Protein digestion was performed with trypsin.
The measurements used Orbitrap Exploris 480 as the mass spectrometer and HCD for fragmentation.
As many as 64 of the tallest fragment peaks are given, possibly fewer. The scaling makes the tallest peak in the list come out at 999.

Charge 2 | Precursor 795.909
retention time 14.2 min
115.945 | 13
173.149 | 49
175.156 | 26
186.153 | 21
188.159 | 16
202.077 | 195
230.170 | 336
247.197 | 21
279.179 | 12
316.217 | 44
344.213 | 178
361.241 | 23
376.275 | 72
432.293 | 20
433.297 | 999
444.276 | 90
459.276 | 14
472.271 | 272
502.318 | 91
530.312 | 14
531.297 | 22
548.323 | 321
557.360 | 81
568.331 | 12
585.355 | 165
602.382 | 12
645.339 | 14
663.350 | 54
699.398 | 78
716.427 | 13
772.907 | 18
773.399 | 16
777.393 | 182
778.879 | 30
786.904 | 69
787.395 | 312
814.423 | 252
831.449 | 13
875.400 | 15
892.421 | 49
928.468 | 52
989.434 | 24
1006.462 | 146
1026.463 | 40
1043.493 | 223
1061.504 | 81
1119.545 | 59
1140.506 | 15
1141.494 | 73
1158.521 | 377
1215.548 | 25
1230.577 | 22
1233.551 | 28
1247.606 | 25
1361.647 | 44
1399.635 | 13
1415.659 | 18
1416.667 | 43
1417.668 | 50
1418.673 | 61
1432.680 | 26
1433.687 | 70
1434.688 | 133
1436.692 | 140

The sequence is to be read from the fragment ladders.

Precursor at m/z 795.909 and 2+, hence neutral mass 1589.803 Da.

y ladder, read from the C-terminal end, beginning with water plus a proton (19.018):
y1 376.275: +357.257 = K(+229.16)
y2 433.297: +57.022 = G
y3 548.323: +115.026 = perhaps D
y4 663.350: +115.027 = D
y5 777.393: +114.043 = N
y6 892.421: +115.028 = D
y7 1006.462: +114.041 = N
y8 1119.545: +113.083 = L/I
y9 1247.606: +128.061 = Q
How far from the last y ion to MH+? 343.20 = N with the terminal +229.16

The b-ion series, read from the N-terminus, with a start of 1.007 (one proton):
b1 344.213: +343.206 = N with the terminal +229.16
b2 472.271: +128.058 = Q
b3 585.355: +113.084 = L/I
b4 699.398: +114.043 = N
b5 814.423: +115.025 = D
b6 928.468: +114.045 = N
b7 1043.493: +115.025 = D
b8 1158.521: +115.028 = perhaps D
b9 1215.548: +57.027 = G
Difference between MH+ less water and the last b ion: 357.25 = K(+229.16)

That gives (+229.16)-NQLNDND[gap 115.028]GK(+229.16); these steps do not settle the rest. Leu and Ile weigh the same, so both are written L.

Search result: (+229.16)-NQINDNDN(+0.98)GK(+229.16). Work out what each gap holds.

Gap 115.028 -> N(+0.98) (115.027)
Calculated mass 1589.805 Da; observed 1589.803 Da.

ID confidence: 0.99
Fragment ions: [(376.275, "y1+"), (433.297, "y2+"), (548.323, "y3+"), (663.350, "y4+"), (777.393, "y5+"), (892.421, "y6+"), (1006.462, "y7+"), (1119.545, "y8+"), (1247.606, "y9+"), (344.213, "b1+"), (472.271, "b2+"), (585.355, "b3+"), (699.398, "b4+"), (814.423, "b5+"), (928.468, "b6+"), (1043.493, "b7+"), (1158.521, "b8+"), (1215.548, "b9+"), (530.312, "y3-H2O+"), (531.297, "y3-NH3+"), (645.339, "y4-H2O+"), (875.400, "y6-NH3+"), (989.434, "y7-NH3+"), (1230.577, "y9-NH3+"), (568.331, "b3-NH3+"), (1026.463, "b7-NH3+"), (1140.506, "b8-H2O+"), (1141.494, "b8-NH3+"), (316.217, "a1+"), (444.276, "a2+"), (557.360, "a3+"), (786.904, "prec-H2O++"), (787.395, "prec-NH3++"), (230.170, "intact tag")]